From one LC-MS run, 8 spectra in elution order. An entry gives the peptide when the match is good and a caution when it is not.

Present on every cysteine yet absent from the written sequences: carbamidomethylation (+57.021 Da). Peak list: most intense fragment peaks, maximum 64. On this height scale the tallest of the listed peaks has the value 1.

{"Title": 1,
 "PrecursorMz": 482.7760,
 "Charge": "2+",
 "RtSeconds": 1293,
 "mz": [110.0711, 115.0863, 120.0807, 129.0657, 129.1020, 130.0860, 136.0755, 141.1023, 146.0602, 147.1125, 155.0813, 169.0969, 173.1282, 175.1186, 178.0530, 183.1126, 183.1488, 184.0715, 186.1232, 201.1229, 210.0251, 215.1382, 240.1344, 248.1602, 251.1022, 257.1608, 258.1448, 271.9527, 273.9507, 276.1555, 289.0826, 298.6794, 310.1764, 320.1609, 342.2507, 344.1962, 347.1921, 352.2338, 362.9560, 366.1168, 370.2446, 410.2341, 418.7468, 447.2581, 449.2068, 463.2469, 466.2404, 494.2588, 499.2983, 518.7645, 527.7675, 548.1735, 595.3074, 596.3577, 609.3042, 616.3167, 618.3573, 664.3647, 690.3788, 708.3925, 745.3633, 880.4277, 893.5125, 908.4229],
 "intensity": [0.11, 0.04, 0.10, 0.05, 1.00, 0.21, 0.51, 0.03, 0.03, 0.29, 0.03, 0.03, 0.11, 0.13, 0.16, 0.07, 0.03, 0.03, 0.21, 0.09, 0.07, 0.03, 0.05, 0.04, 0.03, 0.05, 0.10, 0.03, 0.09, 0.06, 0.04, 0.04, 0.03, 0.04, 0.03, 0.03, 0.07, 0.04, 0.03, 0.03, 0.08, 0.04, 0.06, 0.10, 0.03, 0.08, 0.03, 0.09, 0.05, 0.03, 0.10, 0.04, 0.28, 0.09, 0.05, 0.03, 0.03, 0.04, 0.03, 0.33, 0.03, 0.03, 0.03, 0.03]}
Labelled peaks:
m/z 147.1125: y1
m/z 276.1555: y2
m/z 347.1921: y3
m/z 494.2588: y4
m/z 595.3074: y5
m/z 708.3925: y6
m/z 418.7468: y7(2+)
m/z 893.5125: y8
m/z 447.2581: y8(2+)
m/z 129.0657: b2
m/z 257.1608: b3
m/z 370.2446: b4
m/z 618.3573: b6
m/z 129.1020: y1-H2O
m/z 130.0860: y1-NH3
m/z 258.1448: y2-H2O
m/z 690.3788: y6-H2O
m/z 410.2341: y7-NH3(2+)
m/z 240.1344: b3-NH3
m/z 352.2338: b4-H2O
m/z 342.2507: a4
m/z 320.1609: int TFA
m/z 120.0807: Imm-F
Rank 1: AGKITFAEK
Certainty: firm
Intensity explained: 53%; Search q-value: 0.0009; Observed mass: 963.537 Da

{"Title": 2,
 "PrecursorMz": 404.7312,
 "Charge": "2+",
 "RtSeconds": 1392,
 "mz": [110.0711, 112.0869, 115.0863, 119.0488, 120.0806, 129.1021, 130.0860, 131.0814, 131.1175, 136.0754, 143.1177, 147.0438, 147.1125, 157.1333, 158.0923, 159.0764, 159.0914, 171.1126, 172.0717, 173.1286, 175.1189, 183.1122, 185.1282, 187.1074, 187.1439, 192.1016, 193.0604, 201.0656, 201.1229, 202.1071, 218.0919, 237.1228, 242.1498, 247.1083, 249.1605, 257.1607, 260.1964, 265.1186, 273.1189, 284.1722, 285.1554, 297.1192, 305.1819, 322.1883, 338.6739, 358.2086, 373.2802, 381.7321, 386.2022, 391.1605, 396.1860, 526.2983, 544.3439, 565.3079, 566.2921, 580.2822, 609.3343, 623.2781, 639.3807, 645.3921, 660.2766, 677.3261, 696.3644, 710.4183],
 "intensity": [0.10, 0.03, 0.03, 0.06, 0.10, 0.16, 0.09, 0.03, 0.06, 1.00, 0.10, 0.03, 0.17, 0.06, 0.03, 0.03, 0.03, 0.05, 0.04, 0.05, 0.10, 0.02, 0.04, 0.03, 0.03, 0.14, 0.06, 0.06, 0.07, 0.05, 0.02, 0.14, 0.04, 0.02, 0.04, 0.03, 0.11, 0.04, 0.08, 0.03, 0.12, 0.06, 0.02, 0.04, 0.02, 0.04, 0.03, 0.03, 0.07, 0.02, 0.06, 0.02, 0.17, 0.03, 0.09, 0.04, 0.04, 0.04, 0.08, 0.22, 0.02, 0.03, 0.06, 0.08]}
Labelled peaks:
m/z 147.1125: y1
m/z 260.1964: y2
m/z 373.2802: y3
m/z 544.3439: y5
m/z 645.3921: y6
m/z 265.1186: b2
m/z 129.1021: y1-H2O
m/z 130.0860: y1-NH3
m/z 247.1083: b2-H2O
m/z 237.1228: a2
m/z 131.0814: int TG-CO
m/z 159.0764: int TG
m/z 172.0717: int GN
m/z 273.1189: int TGN
m/z 285.1554: int GNI
m/z 386.2022: int TGNI
m/z 136.0754: Imm-Y
Rank 1: YTGNIIK
Certainty: fair
Observed mass: 807.448 Da

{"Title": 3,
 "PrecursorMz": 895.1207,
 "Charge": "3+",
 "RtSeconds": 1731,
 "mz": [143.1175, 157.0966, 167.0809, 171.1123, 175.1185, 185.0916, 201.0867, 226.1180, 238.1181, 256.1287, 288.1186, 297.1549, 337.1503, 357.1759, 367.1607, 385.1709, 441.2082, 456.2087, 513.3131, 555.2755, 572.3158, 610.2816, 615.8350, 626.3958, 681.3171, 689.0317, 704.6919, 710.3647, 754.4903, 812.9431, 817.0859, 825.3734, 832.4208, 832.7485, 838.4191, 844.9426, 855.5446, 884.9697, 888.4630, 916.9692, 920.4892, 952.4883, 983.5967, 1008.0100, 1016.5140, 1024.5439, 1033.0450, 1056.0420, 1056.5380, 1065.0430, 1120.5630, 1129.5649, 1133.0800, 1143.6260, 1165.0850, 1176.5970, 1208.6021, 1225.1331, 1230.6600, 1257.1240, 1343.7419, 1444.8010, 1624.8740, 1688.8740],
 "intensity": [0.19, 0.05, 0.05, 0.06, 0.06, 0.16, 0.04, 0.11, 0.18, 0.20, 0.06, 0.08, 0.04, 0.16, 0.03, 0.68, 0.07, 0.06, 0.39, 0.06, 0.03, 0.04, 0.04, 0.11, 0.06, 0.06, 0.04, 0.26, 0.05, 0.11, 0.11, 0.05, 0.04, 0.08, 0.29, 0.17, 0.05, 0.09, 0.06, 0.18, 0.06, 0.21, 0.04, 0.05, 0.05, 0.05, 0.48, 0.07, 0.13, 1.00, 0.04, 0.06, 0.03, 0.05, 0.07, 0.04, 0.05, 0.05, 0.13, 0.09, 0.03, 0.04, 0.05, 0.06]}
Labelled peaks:
m/z 175.1185: y1
m/z 513.3131: y4
m/z 626.3958: y5
m/z 754.4903: y6
m/z 855.5446: y7
m/z 983.5967: y8
m/z 1143.6260: y9
m/z 572.3158: y9(2+)
m/z 1230.6600: y10
m/z 615.8350: y10(2+)
m/z 1343.7419: y11
m/z 1444.8010: y12
m/z 1688.8740: y14
m/z 844.9426: y14(2+)
m/z 888.4630: y15(2+)
m/z 916.9692: y16(2+)
m/z 952.4883: y17(2+)
m/z 1016.5140: y18(2+)
m/z 1065.0430: y19(2+)
m/z 1129.5649: y20(2+)
m/z 1165.0850: y21(2+)
m/z 1208.6021: y22(2+)
m/z 1257.1240: y23(2+)
m/z 838.4191: y23(3+)
m/z 171.1123: b2
m/z 555.2755: b6
m/z 1624.8740: y14-CH4SO
m/z 812.9431: y14-CH4SO(2+)
m/z 884.9697: y16-CH4SO(2+)
m/z 920.4892: y17-CH4SO(2+)
m/z 1008.0100: y18-NH3(2+)
m/z 1033.0450: y19-CH4SO(2+)
m/z 1056.0420: y19-H2O(2+)
m/z 1056.5380: y19-NH3(2+)
m/z 1120.5630: y20-H2O(2+)
m/z 1133.0800: y21-CH4SO(2+)
m/z 1176.5970: y22-CH4SO(2+)
m/z 1225.1331: y23-CH4SO(2+)
m/z 143.1175: a2
m/z 157.0966: int PS-CO
m/z 167.0809: int PS-H2O
m/z 185.0916: int PS
m/z 201.0867: int AE
m/z 226.1180: int PQ
m/z 238.1181: int PSA-H2O
m/z 256.1287: int PSA
m/z 288.1186: int SAE
m/z 297.1549: int PQA
m/z 385.1709: int PSAE
m/z 441.2082: int PQAGS
m/z 610.2816: int PSAEPQ
Rank 1: AVPSAEPQAGSPM[+15.9949]TLSCQTKLPLQR
Certainty: firm
Intensity explained: 86%; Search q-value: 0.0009; Observed mass: 2682.340 Da

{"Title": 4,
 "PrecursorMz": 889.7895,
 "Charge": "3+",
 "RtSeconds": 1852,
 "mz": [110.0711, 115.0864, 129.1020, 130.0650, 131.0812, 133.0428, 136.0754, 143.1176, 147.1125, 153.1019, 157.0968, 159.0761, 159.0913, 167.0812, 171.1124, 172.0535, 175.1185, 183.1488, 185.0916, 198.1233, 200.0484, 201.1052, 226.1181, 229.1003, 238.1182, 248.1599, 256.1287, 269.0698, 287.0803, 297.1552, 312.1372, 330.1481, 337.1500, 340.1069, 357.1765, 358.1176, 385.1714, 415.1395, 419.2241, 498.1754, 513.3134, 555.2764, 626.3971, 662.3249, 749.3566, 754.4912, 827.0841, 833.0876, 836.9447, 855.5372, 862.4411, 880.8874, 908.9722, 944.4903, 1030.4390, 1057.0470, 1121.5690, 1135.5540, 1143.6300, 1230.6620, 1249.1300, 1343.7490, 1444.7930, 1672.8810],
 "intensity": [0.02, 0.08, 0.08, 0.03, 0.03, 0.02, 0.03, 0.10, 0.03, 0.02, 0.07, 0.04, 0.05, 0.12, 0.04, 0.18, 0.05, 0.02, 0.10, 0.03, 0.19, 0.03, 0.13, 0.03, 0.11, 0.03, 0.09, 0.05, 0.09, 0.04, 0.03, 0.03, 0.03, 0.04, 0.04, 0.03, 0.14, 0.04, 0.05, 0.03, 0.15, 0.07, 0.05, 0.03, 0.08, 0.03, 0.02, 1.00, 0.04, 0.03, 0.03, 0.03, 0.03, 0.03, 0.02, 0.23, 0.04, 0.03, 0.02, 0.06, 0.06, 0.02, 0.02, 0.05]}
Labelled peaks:
m/z 175.1185: y1
m/z 513.3134: y4
m/z 626.3971: y5
m/z 754.4912: y6
m/z 855.5372: y7
m/z 1143.6300: y9
m/z 1230.6620: y10
m/z 1343.7490: y11
m/z 1444.7930: y12
m/z 1672.8810: y14
m/z 836.9447: y14(2+)
m/z 908.9722: y16(2+)
m/z 944.4903: y17(2+)
m/z 1057.0470: y19(2+)
m/z 1121.5690: y20(2+)
m/z 1249.1300: y23(2+)
m/z 833.0876: y23(3+)
m/z 171.1124: b2
m/z 555.2764: b6
m/z 153.1019: b2-H2O
m/z 143.1176: a2
m/z 238.1182: int PSA-H2O
m/z 256.1287: int PSA
m/z 297.1552: int PQA
m/z 312.1372: int PMT-H2O
m/z 330.1481: int PMT
m/z 385.1714: int PSAE
m/z 133.0428: Imm-C(cam)
Rank 1: AVPSAEPQAGSPMTLSCQTKLPLQR
Certainty: firm
Intensity explained: 57%; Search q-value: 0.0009; Observed mass: 2666.347 Da

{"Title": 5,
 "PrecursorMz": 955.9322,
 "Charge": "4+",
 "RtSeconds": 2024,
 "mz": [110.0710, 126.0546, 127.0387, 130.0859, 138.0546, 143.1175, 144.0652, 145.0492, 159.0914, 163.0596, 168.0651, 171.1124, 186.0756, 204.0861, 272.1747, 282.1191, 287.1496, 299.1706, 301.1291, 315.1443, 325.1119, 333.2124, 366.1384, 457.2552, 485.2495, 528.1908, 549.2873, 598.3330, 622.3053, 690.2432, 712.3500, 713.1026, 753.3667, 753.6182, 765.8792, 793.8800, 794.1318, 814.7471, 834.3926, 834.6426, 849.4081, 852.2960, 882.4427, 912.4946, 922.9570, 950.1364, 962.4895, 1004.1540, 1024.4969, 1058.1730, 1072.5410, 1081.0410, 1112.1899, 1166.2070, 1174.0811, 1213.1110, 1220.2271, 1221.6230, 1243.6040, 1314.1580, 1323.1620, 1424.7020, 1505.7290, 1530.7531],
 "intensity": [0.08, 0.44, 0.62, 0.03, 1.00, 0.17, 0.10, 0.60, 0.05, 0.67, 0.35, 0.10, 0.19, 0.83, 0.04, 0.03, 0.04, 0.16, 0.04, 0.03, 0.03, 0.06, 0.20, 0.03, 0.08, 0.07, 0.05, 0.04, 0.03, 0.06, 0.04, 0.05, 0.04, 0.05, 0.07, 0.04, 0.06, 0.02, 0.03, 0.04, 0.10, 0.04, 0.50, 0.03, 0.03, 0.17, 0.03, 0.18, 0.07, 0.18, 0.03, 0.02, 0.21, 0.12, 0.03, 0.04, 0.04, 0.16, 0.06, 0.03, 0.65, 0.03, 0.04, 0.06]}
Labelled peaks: no assignments
Rank 1: none found
Observed mass: 3819.700 Da

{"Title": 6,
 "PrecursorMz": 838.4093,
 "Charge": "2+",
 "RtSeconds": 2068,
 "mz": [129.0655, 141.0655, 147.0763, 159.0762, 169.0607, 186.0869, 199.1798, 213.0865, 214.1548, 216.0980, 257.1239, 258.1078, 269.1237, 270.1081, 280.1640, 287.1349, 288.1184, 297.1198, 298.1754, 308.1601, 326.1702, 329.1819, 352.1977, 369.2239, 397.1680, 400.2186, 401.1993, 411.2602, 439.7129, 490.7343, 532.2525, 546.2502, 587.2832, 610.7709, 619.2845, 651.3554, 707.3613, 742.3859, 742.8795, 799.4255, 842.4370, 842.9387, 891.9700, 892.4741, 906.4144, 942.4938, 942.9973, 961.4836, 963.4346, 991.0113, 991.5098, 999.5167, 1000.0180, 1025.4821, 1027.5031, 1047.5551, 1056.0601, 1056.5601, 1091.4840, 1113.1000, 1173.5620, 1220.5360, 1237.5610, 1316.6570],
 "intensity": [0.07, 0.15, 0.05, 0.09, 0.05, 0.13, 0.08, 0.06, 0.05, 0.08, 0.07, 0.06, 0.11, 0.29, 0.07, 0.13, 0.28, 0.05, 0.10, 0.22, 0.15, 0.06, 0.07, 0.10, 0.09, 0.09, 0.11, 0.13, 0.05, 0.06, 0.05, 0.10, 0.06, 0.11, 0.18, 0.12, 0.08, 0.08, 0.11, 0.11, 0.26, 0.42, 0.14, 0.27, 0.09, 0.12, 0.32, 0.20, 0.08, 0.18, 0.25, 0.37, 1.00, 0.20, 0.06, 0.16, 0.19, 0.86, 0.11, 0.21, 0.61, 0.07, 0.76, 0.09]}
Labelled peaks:
m/z 147.0763: y2
m/z 1025.4821: y9
m/z 1237.5610: y11
m/z 619.2845: y11(2+)
m/z 213.0865: b2
m/z 326.1702: b3
m/z 129.0655: y2-H2O
m/z 257.1239: y3-H2O
m/z 258.1078: y3-NH3
m/z 961.4836: y9-CH4SO
m/z 1173.5620: y11-CH4SO
m/z 1220.5360: y11-NH3
m/z 587.2832: y11-CH4SO(2+)
m/z 610.7709: y11-NH3(2+)
m/z 308.1601: b3-H2O
m/z 298.1754: a3
Rank 1: [-17.0265]-QTIIPDYRNM[+15.9949]IGQGA
Certainty: good
Intensity explained: 27%; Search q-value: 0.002; Observed mass: 1674.804 Da

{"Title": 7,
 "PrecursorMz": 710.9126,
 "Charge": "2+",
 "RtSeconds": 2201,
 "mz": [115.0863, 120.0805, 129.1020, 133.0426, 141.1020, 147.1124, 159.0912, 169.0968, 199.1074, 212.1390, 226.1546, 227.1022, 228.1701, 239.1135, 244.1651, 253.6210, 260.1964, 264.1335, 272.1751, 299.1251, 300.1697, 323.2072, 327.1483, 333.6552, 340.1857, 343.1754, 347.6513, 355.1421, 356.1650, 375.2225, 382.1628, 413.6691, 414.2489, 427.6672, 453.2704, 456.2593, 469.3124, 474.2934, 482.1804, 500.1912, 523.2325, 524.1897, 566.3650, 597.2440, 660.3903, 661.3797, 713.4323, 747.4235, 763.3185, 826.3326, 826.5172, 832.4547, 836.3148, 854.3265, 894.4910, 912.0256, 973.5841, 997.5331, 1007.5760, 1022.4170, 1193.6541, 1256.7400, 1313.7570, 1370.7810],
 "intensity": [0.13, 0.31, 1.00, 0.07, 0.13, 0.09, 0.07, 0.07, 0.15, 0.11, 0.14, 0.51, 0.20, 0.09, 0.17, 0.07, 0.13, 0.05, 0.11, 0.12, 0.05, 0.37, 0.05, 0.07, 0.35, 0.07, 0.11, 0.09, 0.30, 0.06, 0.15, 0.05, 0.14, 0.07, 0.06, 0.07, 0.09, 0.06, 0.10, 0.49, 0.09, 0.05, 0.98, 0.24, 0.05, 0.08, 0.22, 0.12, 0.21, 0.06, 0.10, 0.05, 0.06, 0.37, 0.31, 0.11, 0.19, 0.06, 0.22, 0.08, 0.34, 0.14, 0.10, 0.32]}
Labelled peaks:
m/z 147.1124: y1
m/z 260.1964: y2
m/z 375.2225: y3
m/z 474.2934: y4
m/z 660.3903: y6
m/z 747.4235: y7
m/z 894.4910: y8
m/z 1007.5760: y9
m/z 1193.6541: y10
m/z 661.3797: y11(2+)
m/z 228.1701: b2
m/z 414.2489: b3
m/z 129.1020: y1-H2O
m/z 120.0805: Imm-F
m/z 159.0912: Imm-W
Rank 1: VKWIFSSVVDLK
Certainty: firm
Intensity explained: 29%; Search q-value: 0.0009; Observed mass: 1419.811 Da

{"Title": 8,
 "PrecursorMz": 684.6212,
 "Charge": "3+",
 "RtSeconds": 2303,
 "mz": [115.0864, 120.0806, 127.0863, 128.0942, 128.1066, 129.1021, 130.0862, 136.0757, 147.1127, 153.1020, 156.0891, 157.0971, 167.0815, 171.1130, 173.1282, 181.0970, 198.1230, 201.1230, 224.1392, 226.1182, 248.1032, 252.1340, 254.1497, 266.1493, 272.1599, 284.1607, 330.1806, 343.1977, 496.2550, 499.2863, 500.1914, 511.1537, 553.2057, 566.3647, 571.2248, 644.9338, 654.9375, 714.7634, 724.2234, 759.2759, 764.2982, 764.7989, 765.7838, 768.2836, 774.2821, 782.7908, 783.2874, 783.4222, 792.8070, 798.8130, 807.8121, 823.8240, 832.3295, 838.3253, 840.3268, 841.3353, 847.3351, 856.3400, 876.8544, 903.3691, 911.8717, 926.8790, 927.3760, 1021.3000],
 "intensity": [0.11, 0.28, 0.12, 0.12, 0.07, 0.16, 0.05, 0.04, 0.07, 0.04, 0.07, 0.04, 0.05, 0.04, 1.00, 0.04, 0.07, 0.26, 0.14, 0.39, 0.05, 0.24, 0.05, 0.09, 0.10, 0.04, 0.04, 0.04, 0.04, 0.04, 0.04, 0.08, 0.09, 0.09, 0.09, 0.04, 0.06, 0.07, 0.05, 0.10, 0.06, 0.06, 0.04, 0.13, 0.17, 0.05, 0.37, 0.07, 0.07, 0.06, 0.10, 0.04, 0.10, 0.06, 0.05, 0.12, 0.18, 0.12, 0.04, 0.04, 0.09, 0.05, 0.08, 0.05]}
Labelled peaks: no assignments
Rank 1: unassigned
Observed mass: 2050.842 Da

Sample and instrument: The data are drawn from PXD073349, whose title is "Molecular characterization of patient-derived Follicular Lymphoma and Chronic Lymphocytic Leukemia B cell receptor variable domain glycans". Sampled organism(s): Homo sapiens. Recorded for this sample: material: B cell receptor immunoglobulin (gel band); isotype: IgG. Cleaved with trypsin. The experiment used Orbitrap Exploris 480 as its mass spectrometer.